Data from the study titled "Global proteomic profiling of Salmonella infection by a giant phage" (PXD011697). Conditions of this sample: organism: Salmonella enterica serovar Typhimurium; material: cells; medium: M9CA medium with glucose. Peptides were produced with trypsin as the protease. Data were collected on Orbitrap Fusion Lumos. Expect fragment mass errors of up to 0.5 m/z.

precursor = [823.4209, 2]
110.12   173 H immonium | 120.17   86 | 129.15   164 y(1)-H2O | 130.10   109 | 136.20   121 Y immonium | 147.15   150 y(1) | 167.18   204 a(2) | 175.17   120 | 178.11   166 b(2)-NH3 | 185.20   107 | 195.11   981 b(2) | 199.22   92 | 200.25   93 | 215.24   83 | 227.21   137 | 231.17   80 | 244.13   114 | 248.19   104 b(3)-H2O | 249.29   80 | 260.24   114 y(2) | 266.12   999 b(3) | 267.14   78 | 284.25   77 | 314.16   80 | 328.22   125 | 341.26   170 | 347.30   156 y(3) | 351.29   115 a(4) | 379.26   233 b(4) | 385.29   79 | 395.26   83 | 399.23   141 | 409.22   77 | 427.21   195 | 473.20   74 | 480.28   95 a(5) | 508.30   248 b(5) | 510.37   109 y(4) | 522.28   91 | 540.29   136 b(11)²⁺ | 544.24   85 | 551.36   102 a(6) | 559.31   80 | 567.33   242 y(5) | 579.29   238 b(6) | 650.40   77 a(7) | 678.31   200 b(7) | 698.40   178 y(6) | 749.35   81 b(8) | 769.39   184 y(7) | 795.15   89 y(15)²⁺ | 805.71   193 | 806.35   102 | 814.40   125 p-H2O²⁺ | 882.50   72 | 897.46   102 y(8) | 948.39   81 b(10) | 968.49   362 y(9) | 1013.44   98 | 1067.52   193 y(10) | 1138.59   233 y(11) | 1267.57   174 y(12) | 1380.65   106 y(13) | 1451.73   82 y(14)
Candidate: GHALEAVAQAMGYSLK (confidence 99%)
Modifications: none
Theoretical neutral mass: 1644.8294 Da
Precursor mass error: -1.3 ppm
Explained intensity: 70%
Bond coverage: 15 of 15